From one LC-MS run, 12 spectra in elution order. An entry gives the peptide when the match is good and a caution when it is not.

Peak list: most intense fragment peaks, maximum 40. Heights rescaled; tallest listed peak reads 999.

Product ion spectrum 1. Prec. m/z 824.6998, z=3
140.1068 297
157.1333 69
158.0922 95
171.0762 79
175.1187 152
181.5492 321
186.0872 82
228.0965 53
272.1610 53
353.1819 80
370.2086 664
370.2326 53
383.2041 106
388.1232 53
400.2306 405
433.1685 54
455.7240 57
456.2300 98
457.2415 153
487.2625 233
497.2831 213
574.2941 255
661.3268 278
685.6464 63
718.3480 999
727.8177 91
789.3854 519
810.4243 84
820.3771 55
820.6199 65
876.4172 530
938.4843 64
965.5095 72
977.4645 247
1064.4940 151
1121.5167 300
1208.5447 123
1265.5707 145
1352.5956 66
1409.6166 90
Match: NAK[Propionyl]SSGNSSSSGSGSGSTSAGSSSPGAR (prob. 0.90)
Modified residues: propionylation on K3
Calculated monoisotopic mass: 2471.0756 Da
Error: +0.8 ppm
Explained intensity: 76%
Source protein: Aspartyl/asparaginyl beta-hydroxylase (ASPH, Q12797)
Precursor neutral mass: 2471.078 Da
Assignments:
| m/z | ion |
|---|---|
| 158.0922 | a2 |
| 175.1187 | y1 |
| 186.0872 | b2 |
| 272.1610 | int. K[Propionyl]S |
| 353.1819 | b3-NH3 |
| 370.2086 | b3 |
| 383.2041 | y4-NH3 |
| 400.2306 | y4 |
| 457.2415 | b4 |
| 487.2625 | y5 |
| 574.2941 | y6 |
| 661.3268 | y7 |
| 718.3480 | y8 |
| 789.3854 | y9 |
| 876.4172 | y10 |
| 977.4645 | y11 |
| 1064.4940 | y12 |
| 1121.5167 | y13 |
| 1208.5447 | y14 |
| 1265.5707 | y15 |
| 1352.5956 | y16 |
| 1409.6166 | y17 |

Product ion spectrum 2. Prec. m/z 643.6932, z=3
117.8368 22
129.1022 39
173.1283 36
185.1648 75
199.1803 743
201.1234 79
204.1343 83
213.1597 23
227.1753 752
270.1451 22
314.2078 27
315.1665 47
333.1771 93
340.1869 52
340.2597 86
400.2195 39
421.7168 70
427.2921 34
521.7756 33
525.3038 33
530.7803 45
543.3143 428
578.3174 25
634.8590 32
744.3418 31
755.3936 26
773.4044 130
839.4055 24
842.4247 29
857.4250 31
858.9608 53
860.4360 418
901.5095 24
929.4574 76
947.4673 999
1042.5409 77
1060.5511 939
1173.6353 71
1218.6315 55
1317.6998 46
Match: IVDGKVVSETNDTK[Propionyl]VLR (prob. 0.30); else something unlisted (prob. 0.70)
Precursor neutral mass: 1928.058 Da
Assignments:
| m/z | ion |
|---|---|
| 185.1648 | a2 |
| 213.1597 | b2 |
| 858.9608 | y15²⁺ |
| 901.5095 | y7 |
| 1218.6315 | y10 |
| 1317.6998 | y11 |

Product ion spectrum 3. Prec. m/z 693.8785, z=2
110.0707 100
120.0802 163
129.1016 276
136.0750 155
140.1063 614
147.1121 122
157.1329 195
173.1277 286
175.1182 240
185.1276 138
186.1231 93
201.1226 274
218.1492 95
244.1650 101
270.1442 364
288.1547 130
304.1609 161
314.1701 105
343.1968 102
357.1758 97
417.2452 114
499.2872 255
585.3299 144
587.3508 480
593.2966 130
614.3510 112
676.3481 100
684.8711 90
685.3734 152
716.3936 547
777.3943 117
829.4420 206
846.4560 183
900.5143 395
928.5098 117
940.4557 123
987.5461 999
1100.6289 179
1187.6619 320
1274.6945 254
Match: QDLK[Propionyl]GLEETVAK (prob. 0.40); else something unlisted (prob. 0.60)
Precursor neutral mass: 1385.742 Da
Assignments:
| m/z | ion |
|---|---|
| 129.1016 | y1-H2O |
| 147.1121 | y1 |
| 201.1226 | y2-NH3 |
| 218.1492 | y2 |
| 357.1758 | b3 |
| 676.3481 | y6 |
| 684.8711 | prec-H2O²⁺ |
| 846.4560 | y8 |

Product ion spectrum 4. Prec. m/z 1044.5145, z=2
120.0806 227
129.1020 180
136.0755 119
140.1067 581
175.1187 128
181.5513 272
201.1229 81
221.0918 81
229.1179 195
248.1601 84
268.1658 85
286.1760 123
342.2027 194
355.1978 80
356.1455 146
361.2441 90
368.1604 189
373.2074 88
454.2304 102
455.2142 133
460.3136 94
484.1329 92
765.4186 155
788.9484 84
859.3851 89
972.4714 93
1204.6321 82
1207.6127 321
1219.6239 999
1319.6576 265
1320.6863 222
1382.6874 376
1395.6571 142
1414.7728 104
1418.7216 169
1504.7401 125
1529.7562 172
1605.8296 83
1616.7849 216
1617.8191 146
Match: GETK[Propionyl]SFYPEEVSSMVLTK (prob. 0.40); else something unlisted (prob. 0.60)
Precursor neutral mass: 2087.014 Da
Assignments:
| m/z | ion |
|---|---|
| 120.0806 | imm. F |
| 129.1020 | y1-H2O |
| 136.0755 | imm. Y |
| 248.1601 | y2 |
| 355.1978 | int. TK[Propionyl]S-H2O |
| 356.1455 | int. PEE |
| 361.2441 | y3 |
| 373.2074 | int. TK[Propionyl]S |
| 454.2304 | b4-H2O |
| 455.2142 | b4-NH3 |
| 460.3136 | y4 |
| 765.4186 | y7 |
| 1219.6239 | y11 |
| 1382.6874 | y12 |
| 1529.7562 | y13 |
| 1616.7849 | y14 |

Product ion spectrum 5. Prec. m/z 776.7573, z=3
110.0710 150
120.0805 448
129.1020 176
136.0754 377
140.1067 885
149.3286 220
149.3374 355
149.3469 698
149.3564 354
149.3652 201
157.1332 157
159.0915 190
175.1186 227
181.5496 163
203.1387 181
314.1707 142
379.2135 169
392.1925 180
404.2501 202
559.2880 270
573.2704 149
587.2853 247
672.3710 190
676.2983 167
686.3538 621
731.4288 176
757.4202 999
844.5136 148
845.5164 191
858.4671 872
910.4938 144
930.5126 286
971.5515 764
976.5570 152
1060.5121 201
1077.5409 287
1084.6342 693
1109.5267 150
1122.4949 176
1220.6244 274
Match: LC[Carbamidomethyl]K[Propionyl]EVPNYK[Propionyl]LITPAVVSER (prob. 0.30); else something unlisted (prob. 0.70)
Precursor neutral mass: 2327.250 Da
Assignments:
| m/z | ion |
|---|---|
| 136.0754 | imm. Y |
| 175.1186 | y1 |
| 314.1707 | int. K[Propionyl]E |
| 379.2135 | y7²⁺ |
| 559.2880 | a4 |
| 573.2704 | int. C[Carbamidomethyl]K[Propionyl]EV |
| 587.2853 | b4 |
| 672.3710 | int. PNYK[Propionyl]L |
| 686.3538 | b5 |
| 757.4202 | y7 |
| 858.4671 | y8 |
| 971.5515 | y9 |
| 1060.5121 | b8 |
| 1084.6342 | y10 |

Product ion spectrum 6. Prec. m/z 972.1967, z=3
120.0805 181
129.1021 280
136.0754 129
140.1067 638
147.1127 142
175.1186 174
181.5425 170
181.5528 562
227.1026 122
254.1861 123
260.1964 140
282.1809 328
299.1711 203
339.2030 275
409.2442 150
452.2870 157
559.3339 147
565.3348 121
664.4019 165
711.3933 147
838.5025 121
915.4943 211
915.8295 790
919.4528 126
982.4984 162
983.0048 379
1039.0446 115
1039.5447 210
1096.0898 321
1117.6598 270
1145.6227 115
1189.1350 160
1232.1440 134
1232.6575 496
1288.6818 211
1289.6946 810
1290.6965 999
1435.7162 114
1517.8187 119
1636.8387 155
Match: LGPK[Propionyl]SSVLIAQQTDTSDPEKVVSAFLK (prob. 0.40); else something unlisted (prob. 0.60)
Precursor neutral mass: 2913.568 Da
Assignments:
| m/z | ion |
|---|---|
| 120.0805 | imm. F |
| 129.1021 | y1-H2O |
| 147.1127 | y1 |
| 260.1964 | y2 |
| 452.2870 | b4 |
| 559.3339 | y10²⁺ |
| 565.3348 | y5 |
| 664.4019 | y6 |
| 838.5025 | b8 |
| 915.4943 | y25³⁺ |
| 982.4984 | y18²⁺ |
| 1039.0446 | y19²⁺ |
| 1039.5447 | y19²⁺ M+1 |
| 1117.6598 | y10 |
| 1232.1440 | y23²⁺ |
| 1636.8387 | y15 |

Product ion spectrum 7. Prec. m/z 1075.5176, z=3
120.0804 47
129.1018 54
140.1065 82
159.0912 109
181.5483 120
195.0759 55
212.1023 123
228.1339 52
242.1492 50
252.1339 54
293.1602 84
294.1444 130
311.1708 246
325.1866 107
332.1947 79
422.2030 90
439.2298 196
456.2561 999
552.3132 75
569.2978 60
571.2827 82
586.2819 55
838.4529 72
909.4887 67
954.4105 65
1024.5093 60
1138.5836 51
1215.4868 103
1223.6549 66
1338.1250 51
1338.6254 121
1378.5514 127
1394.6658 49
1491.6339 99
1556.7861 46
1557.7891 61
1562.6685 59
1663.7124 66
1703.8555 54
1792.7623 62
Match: WGDAGAEYVVESTGVFTTMEK[Carbamidomethyl]AGAHLQGGAK (prob. 0.35); else something unlisted (prob. 0.65)
Precursor neutral mass: 3223.531 Da
Assignments:
| m/z | ion |
|---|---|
| 120.0804 | imm. F |
| 129.1018 | y1-H2O |
| 159.0912 | imm. W |
| 332.1947 | y4 |
| 838.4529 | y9 |
| 909.4887 | y10 |
| 1024.5093 | y20²⁺ |
| 1138.5836 | y22²⁺ |
| 1223.6549 | y12 |
| 1556.7861 | y15 |
| 1557.7891 | y15 M+1 |
| 1703.8555 | y16 |

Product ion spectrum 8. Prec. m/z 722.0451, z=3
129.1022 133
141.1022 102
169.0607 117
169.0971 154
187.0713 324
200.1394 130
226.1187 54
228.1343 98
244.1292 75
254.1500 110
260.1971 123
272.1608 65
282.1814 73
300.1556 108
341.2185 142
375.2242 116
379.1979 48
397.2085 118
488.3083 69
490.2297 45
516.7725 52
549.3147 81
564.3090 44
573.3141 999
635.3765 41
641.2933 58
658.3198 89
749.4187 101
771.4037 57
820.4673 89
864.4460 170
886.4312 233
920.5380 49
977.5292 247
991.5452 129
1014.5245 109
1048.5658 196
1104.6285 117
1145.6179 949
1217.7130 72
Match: FGGGNPELLTQMVSK[Propionyl]GFLGR (prob. 0.35); else something unlisted (prob. 0.65)
Precursor neutral mass: 2163.113 Da
Assignments:
| m/z | ion |
|---|---|
| 549.3147 | y5 |
| 820.4673 | y7 |

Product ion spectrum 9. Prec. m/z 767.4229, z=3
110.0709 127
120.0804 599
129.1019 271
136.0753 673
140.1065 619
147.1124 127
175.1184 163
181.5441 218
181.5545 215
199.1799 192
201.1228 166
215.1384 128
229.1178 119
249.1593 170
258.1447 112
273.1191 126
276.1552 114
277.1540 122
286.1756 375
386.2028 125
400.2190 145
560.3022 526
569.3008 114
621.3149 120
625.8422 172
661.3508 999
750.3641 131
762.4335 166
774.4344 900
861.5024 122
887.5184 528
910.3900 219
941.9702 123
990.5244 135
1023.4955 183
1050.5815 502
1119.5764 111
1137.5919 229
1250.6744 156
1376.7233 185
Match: TK[Propionyl]NFDKLSFLYLITGNLEK (prob. 0.90)
Modified residues: propionylation on K2
Calculated monoisotopic mass: 2299.2464 Da
Error: +0.2 ppm
Explained intensity: 72%
Source protein: Coatomer subunit alpha (COPA, P53621)
Precursor neutral mass: 2299.247 Da
Assignments:
| m/z | ion |
|---|---|
| 120.0804 | imm. F |
| 129.1019 | y1-H2O |
| 136.0753 | imm. Y |
| 147.1124 | y1 |
| 201.1228 | int. LS |
| 215.1384 | int. IT |
| 249.1593 | int. LY-CO |
| 258.1447 | y2-H2O |
| 273.1191 | int. TGN |
| 276.1552 | y2 |
| 277.1540 | int. LY |
| 286.1756 | b2 |
| 386.2028 | int. ITGN |
| 400.2190 | b3 |
| 560.3022 | y5 |
| 569.3008 | b9²⁺ |
| 625.8422 | b10²⁺ |
| 661.3508 | y6 |
| 774.4344 | y7 |
| 887.5184 | y8 |
| 990.5244 | b8 |
| 1050.5815 | y9 |
| 1119.5764 | b9-H2O |
| 1137.5919 | b9 |
| 1250.6744 | b10 |

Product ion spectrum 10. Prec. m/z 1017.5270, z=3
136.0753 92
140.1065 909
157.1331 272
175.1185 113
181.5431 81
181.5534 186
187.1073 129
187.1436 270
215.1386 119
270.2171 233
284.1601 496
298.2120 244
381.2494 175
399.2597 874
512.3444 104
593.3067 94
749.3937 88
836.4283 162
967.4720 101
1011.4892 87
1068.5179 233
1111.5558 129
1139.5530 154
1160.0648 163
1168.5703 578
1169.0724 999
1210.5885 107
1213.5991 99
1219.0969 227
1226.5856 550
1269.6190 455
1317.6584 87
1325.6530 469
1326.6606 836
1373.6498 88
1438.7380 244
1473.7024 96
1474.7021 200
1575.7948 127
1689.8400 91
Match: TLK[Propionyl]LTTPTYGDLNHLVSATM[Oxidation]SGVTTSLR with an M+1 precursor (prob. 0.85); else TLK[Propionyl]LTTPTYGDLN[Deamidated]HLVSATM[Oxidation]SGVTTSLR (prob. 0.05)
The extra dalton could be deamidation or an isotope peak.
Modified residues: propionylation on K3 and oxidation on M20
Calculated monoisotopic mass: 3048.5802 Da
Explained intensity: 71%
Source protein: Tubulin beta-6 chain (TUBB6, Q9BUF5)
Precursor neutral mass: 3049.559 Da (M+1 peak)
Assignments (top candidate):
| m/z | ion |
|---|---|
| 136.0753 | imm. Y |
| 175.1185 | y1 |
| 187.1073 | int. VS |
| 187.1436 | a2 |
| 215.1386 | b2 |
| 381.2494 | b3-H2O |
| 399.2597 | b3 |
| 512.3444 | b4 |
| 836.4283 | y16-H2O²⁺ |
| 967.4720 | y9 |
| 1068.5179 | y10 |
| 1111.5558 | y21-NH3²⁺ |
| 1139.5530 | y11 |
| 1160.0648 | y22-NH3²⁺ |
| 1168.5703 | y22²⁺ |
| 1169.0724 | y22²⁺ M+1 |
| 1210.5885 | y23-NH3²⁺ |
| 1219.0969 | y23²⁺ |
| 1226.5856 | y12 |
| 1269.6190 | y24²⁺ |
| 1317.6584 | y25-NH3²⁺ |
| 1325.6530 | y13 |
| 1326.6606 | y13 M+1 |
| 1438.7380 | y14 |
| 1575.7948 | y15 |
| 1689.8400 | y16 |

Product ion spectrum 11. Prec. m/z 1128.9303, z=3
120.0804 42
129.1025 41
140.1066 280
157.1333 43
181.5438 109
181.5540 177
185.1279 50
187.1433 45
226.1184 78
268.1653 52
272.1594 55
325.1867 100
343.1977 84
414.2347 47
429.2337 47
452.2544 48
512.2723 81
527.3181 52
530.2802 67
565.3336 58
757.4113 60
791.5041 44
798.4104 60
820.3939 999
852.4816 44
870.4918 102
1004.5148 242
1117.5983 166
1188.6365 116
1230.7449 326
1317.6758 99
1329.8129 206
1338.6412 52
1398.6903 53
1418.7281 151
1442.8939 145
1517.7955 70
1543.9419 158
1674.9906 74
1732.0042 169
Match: TITDVINIGIGGSDLGPLMVTEALK[Propionyl]PYSSGGPR (prob. 0.40); else something unlisted (prob. 0.60)
Precursor neutral mass: 3383.769 Da
Assignments:
| m/z | ion |
|---|---|
| 157.1333 | int. AL-CO |
| 185.1279 | int. AL |
| 187.1433 | a2 |
| 268.1653 | int. LGP |
| 429.2337 | int. ITDV |
| 512.2723 | b5-H2O |
| 530.2802 | b5 |
| 757.4113 | b7 |
| 820.3939 | y8 |
| 852.4816 | b8-H2O |
| 870.4918 | b8 |
| 1004.5148 | y9 |
| 1117.5983 | y10 |
| 1188.6365 | y11 |
| 1317.6758 | y12 |
| 1418.7281 | y13 |
| 1517.7955 | y14 |

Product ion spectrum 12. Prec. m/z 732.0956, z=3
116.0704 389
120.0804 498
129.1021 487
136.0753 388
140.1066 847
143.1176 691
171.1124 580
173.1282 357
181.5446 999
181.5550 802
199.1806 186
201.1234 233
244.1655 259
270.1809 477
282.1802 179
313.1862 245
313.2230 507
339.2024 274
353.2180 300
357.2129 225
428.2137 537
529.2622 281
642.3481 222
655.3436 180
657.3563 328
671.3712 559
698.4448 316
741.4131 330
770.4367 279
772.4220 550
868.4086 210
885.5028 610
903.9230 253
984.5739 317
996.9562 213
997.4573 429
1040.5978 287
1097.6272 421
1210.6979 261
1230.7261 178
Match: GIVSLSDILQALVLTGGEK[Propionyl]KP (prob. 0.65); else GIVSLSDILQALVLTGGEKK[Propionyl]P (prob. 0.25); else something unlisted (prob. 0.10)
Positional isomers that this scan does not fully resolve.
Source protein: 5'-AMP-activated protein kinase subunit gamma-1 (PRKAG1, P54619)
Precursor neutral mass: 2193.265 Da
Assignments (top candidate):
| m/z | ion |
|---|---|
| 116.0704 | y1 |
| 143.1176 | a2 |
| 171.1124 | b2 |
| 244.1655 | y2 |
| 270.1809 | b3 |
| 313.1862 | int. LQA |
| 339.2024 | b4-H2O |
| 357.2129 | b4 |
| 428.2137 | int. GGEK[Propionyl] |
| 671.3712 | y6 |
| 772.4220 | y7 |
| 885.5028 | y8 |
| 984.5739 | y9 |
| 1097.6272 | b11 |
| 1210.6979 | b12 |

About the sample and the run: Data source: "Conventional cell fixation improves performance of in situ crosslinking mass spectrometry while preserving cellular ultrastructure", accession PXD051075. The study covers Escherichia coli and Homo sapiens. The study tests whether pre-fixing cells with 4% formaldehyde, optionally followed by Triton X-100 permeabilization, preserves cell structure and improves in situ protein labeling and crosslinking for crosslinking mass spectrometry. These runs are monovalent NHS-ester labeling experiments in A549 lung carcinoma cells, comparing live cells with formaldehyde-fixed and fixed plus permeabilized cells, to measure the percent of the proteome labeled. Sample conditions: strain: A549; material: cells; treatment: 4% formaldehyde fixation; dose: 1 mM labeling reagent; time: 30 min labeling; medium: Ham's F-12K with 10% FBS. enzyme=trypsin. Instrument: Orbitrap Eclipse, HCD.